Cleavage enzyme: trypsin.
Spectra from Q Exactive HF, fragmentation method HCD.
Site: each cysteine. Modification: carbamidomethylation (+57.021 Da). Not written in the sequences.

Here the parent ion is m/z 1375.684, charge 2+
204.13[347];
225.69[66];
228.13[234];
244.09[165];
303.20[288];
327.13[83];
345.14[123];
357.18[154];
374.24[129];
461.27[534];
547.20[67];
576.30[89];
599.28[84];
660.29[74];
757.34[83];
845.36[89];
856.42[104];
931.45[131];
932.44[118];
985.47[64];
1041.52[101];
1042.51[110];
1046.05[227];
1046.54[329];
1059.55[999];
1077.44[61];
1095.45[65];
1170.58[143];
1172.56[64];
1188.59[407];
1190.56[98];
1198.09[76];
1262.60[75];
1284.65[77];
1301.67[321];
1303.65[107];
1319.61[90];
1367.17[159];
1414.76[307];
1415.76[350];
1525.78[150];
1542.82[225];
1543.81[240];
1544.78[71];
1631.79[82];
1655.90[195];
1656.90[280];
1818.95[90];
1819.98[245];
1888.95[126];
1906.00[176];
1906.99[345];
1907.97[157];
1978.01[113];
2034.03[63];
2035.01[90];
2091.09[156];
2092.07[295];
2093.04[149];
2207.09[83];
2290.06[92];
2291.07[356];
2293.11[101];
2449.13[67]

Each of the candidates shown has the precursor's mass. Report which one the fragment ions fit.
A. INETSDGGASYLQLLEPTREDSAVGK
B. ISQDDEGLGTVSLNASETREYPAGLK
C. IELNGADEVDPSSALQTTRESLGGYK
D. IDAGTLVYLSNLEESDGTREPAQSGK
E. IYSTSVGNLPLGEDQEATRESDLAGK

Answer: A (INETSDGGASYLQLLEPTREDSAVGK). Matched b and y ions stand at 23 for A, 0 for B, 1 for C, 4 for D and 1 for E.

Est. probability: 99%
Labelled peaks: y2 = 204.13, b2 = 228.13, internal-NE = 244.09, y3 = 303.20, internal-NET-H2O = 327.13, internal-NET = 345.14, b3 = 357.18, y4 = 374.24, y5 = 461.27, y6 = 576.30, internal-PTRED = 599.28, b6 = 660.29, b9 = 845.36, y10-H2O = 1041.52, y10-NH3 = 1042.51, y20²⁺ = 1046.05, y20²⁺ M+1 = 1046.54, y10 = 1059.55, b11-H2O = 1077.44, b11 = 1095.45, y11-H2O = 1170.58, y11 = 1188.59, y12-NH3 = 1284.65, y12 = 1301.67, precursor-NH3²⁺ = 1367.17, y13 = 1414.76, y13 M+1 = 1415.76, y14-NH3 = 1525.78, y14 = 1542.82, b15-H2O = 1544.78, y15 = 1655.90, y15 M+1 = 1656.90, y16 = 1818.95, y17-NH3 = 1888.95, y17 = 1906.00, y17 M+1 = 1906.99, y19 = 2034.03, y20 = 2091.09, b21 = 2290.06, y22 = 2293.11